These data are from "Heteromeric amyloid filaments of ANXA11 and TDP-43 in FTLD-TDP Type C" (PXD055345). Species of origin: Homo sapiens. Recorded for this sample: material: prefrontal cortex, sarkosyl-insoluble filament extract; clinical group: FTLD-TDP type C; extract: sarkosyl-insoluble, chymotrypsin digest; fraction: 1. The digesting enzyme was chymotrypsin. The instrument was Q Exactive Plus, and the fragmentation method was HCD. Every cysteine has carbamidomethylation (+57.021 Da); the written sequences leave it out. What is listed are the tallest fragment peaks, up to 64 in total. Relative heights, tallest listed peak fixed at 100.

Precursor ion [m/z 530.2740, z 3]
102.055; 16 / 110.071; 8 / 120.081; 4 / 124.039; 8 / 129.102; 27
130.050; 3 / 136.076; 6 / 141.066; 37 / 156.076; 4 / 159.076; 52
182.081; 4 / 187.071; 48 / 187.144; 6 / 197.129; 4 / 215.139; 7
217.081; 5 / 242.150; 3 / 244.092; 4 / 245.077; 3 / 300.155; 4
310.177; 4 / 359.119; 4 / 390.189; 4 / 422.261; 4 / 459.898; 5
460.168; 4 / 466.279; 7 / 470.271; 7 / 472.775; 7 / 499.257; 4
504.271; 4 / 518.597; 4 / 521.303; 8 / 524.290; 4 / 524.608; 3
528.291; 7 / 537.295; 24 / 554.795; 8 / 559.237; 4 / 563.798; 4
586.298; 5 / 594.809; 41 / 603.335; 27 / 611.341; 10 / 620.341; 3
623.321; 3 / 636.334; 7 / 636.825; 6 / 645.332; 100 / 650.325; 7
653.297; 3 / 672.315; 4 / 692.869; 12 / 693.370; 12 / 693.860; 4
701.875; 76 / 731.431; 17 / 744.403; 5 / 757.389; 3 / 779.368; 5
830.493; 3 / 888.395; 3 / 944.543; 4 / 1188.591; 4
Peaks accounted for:
182.081  y1
310.177  y2
466.279  y3
603.335  y4
731.431  y5
830.493  y6
944.543  y7
472.775  y7^2
537.295  y8^2
594.809  y9^2
645.332  y10^2
701.875  y11^2
187.071  b2
300.155  b3
528.291  y8-H2O^2
586.298  y9-NH3^2
636.334  y10-H2O^2
636.825  y10-NH3^2
692.869  y11-H2O^2
757.389  y12-H2O^2
159.076  a2
187.144  int LT-CO
197.129  int LT-H2O
215.139  int LT
217.081  int TD
244.092  int EN
245.077  int DE
359.119  int DEN
422.261  int KHR
460.168  int TDEN
102.055  imm(E)
110.071  imm(H)
136.076  imm(Y)
693.370  y11-H2O^2 iso1
Match: GELTDENVKHRKY
Certainty: almost certain, 99%
Modified residues: none; Calculated monoisotopic mass: 1587.8005 Da; Error: -0.2 ppm; Share of listed intensity explained: 74%; Cleavages seen: 11 of 12; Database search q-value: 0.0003; Protein's organism: Homo sapiens